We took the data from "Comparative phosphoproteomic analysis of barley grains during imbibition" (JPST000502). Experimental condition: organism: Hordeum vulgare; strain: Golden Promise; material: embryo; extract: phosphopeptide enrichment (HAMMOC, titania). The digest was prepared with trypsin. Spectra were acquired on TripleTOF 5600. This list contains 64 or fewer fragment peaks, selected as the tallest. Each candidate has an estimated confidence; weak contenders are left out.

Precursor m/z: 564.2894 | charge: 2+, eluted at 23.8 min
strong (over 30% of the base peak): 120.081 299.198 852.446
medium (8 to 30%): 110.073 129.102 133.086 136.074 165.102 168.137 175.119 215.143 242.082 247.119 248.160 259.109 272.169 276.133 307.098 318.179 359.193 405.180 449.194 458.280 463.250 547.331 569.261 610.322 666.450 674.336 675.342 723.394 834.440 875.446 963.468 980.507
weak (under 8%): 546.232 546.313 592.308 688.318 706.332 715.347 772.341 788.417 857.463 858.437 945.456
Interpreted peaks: 248.160 = y_2 +TK | 463.250 = y_4 +SQ | 610.322 = y_5 +F | 723.394 = y_6 +L | 852.446 = y_7 +E | 980.507 = y_8 +Q | 276.133 = b_2 +FQ | 405.180 = b_3 +E | 129.102 = y_1-H2O | 359.193 = y_3-NH3 | 592.308 = y_5-H2O | 834.440 = y_7-H2O | 259.109 = b_2-NH3 | 963.468 = b_8-H2O | 120.081 = Imm-F
Possible sequences:
* FQELFSQTK: 0.99
Elemental formula: C52H78N12O16 | Mass error: -1.4 ppm | Bond coverage: 6 of 8 | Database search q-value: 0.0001 | Neutral mass: 1126.564 Da | Order not fixed by the main ion series: S6-Q7, T8-K9